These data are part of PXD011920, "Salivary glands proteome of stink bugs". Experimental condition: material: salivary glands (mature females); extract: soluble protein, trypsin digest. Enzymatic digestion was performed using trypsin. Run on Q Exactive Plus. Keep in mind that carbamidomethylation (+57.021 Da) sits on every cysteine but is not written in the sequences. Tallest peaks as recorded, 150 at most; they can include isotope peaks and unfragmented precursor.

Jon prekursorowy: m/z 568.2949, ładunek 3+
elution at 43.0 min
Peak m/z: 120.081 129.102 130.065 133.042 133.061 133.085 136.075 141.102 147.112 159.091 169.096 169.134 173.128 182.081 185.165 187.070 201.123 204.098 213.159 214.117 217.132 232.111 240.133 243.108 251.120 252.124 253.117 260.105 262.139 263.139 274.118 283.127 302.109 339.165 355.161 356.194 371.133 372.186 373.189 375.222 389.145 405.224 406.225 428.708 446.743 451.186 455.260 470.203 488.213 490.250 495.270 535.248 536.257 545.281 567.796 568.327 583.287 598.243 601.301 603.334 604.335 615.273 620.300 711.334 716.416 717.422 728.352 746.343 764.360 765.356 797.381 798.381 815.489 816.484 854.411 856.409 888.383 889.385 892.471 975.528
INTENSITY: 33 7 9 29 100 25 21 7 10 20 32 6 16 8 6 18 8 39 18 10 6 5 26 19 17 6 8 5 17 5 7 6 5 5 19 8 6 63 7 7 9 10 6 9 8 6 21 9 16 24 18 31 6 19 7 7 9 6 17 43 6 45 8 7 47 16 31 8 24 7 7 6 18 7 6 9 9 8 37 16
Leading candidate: KNQDEICVLLDLDK (99%)
Modified residues: only the fixed ones
Elemental formula: C72H123N19O26S
Theoretical neutral mass: 1701.8607 Da
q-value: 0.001
Marked peaks:
129.102: y1-H2O
133.042: Imm-C(cam)
147.112: y1
262.139: y2
263.139: y2 isotope
373.189: int ICV
375.222: y3
490.250: y4
598.243: b5-NH3
603.334: y5
604.335: y5 isotope
615.273: b5
711.334: b6-NH3
716.416: y6
717.422: y6 isotope
728.352: b6
815.489: y7
888.383: b7
889.385: b7 isotope